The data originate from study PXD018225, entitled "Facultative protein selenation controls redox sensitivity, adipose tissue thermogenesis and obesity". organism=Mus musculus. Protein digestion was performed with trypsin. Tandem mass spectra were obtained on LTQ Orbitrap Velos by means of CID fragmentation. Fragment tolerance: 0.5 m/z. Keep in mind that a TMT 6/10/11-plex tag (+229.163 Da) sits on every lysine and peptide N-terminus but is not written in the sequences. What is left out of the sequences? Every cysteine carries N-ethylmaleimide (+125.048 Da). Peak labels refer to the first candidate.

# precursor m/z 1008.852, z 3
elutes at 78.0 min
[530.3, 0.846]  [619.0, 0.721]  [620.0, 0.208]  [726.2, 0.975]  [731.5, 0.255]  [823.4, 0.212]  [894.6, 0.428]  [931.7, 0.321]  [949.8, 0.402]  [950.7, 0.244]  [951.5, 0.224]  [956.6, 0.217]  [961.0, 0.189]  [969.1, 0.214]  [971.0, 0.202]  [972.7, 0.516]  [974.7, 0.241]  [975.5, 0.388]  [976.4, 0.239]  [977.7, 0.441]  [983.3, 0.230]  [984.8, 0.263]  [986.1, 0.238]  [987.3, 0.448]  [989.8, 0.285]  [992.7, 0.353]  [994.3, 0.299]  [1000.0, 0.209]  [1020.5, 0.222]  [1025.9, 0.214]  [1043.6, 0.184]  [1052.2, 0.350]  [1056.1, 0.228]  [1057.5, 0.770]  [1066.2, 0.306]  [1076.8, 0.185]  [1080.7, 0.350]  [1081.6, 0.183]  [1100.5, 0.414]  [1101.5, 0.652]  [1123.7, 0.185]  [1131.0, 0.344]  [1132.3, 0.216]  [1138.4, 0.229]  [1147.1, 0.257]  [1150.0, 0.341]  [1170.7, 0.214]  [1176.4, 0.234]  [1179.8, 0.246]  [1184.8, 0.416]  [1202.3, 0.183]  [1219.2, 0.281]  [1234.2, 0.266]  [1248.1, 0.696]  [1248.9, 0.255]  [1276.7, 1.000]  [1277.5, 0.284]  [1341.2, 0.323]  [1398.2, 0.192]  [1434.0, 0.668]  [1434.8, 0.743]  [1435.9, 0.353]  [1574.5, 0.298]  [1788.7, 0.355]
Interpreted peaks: y3 +PGK (530.3), y7 (894.6), y8 +W (1080.7), y9(2+) +R (619.0), y11(2+) +VD (726.2), y16(2+) (1025.9), y20(2+) (1276.7), y21(2+) +E (1341.2), b6 (975.5), b13 (1788.7), b15(2+) +RW (1066.2), b17(2+) +PA (1150.0), b19(2+) +PV (1248.1), y19-H2O(2+) (1219.2), b6 13C (976.4), y8 13C (1081.6)
Potential peptides:
1. NEPYLEAACNDVDRWPAPVPGK (confidence 90%)
PTMs: only the fixed ones
Molecular formula: C130[13C]8H208N32[15N]2O40S
Cleavages seen: 9 of 21
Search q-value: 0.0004
Protein's organism: Mus musculus
Neutral mass: 3023.534 Da
Residues whose order the peaks leave open: P3-E6, A7-D11, V12-D13, P16-A17, P18-V19, P20-K22